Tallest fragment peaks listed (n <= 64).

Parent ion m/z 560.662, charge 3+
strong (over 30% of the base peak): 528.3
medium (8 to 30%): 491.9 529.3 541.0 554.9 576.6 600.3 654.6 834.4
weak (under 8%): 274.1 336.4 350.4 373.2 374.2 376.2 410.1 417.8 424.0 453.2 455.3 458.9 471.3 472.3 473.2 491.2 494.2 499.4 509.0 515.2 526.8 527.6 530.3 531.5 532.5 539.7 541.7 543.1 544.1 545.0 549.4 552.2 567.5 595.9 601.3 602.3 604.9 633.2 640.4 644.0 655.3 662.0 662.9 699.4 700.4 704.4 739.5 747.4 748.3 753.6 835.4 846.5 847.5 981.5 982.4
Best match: LK(+229.16)EVFSM(+15.99)AGVVVR (confidence 99%)
Modifications: a TMT 6/10/11-plex tag on K2 and oxidation on M7
Chemical formula: C73[13C]4H131N18[15N]O20S
Share of listed intensity explained: 34%
Protein match: Heterogeneous nuclear ribonucleoprotein M (HNRNPM, P52272)
Observed mass: 1678.964 Da
Order taken from the database: L1-K2, E3-V4, M7-A8, G9-V10, V12-R13
Labelled peaks:
274.1 y2+
373.2 y3+
417.8 y8++
455.3 y4-NH3+
471.3 b2+
491.2 y9++
529.3 y5+
530.3 y5+ M+1
541.0 y10++ or b7++
554.9 parent-H2O+++
576.6 b8++
600.3 y6+ or b3+
654.6 b10++
699.4 b4+
747.4 y7+
834.4 y8+
835.4 y8+ M+1
846.5 b5+
981.5 y9+

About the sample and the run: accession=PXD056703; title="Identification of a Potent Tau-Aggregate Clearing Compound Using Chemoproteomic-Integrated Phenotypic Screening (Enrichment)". The analysed material came from Homo sapiens. Conditions of this sample: strain: SH-SY5Y; material: cell lysate; extract: streptavidin enrichment of probe-labelled proteins. Digestion enzyme: trypsin. How were the spectra acquired? On Orbitrap Fusion Lumos, using CID. Expect fragment mass errors of up to 0.5 m/z.